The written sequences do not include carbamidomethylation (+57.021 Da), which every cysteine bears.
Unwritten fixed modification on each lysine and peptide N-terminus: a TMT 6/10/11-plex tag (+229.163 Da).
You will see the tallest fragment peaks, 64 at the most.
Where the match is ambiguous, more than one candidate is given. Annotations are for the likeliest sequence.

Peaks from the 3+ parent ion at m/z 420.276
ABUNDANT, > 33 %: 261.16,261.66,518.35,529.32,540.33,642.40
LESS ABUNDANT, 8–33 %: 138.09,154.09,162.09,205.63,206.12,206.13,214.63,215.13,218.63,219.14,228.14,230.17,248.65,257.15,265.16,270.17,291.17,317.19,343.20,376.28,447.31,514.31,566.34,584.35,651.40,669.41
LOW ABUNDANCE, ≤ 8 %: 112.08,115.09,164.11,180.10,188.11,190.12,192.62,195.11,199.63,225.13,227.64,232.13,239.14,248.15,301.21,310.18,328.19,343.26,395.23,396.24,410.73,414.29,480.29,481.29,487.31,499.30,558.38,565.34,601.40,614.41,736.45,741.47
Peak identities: 230.17 [intact tag], 301.21 [b1], 376.28 [y1], 414.29 [b2], 447.31 [y2], 518.35 [y3], 529.32 [b3], 614.41 [a4], 642.40 [b4], 741.47 [b5]
Call: ALDLVAAK
P(correct): 0.99
PTMs: only the fixed ones; Elemental formula: C52[13C]8H105N11[15N]2O15; Calculated monoisotopic mass: 1257.8062 Da; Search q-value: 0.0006; From protein: 26S proteasome non-ATPase regulatory subunit 3 (PSMD3, O43242); Residues: 202-209; Organism: Homo sapiens; Precursor neutral mass: 1257.806 Da; Order taken from the database: none

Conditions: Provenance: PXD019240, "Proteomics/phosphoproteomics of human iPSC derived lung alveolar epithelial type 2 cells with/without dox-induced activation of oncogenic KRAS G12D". Species of origin: Homo sapiens. Recorded for this sample: strain: iPSC line with NKX2-1 GFP and SFTPC tdTomato reporters; material: iPSC-derived alveolar epithelial type 2 cells; genotype: doxycycline-inducible KRAS G12D in AAVS1; extract: whole proteome; tmt mix: doxycycline vs vehicle. The protein sample was treated with trypsin for digestion. Acquisition was done on Q Exactive HF-X. Peaks come from MaxQuant's processed lists, in which most multiply charged fragments are given as 1+.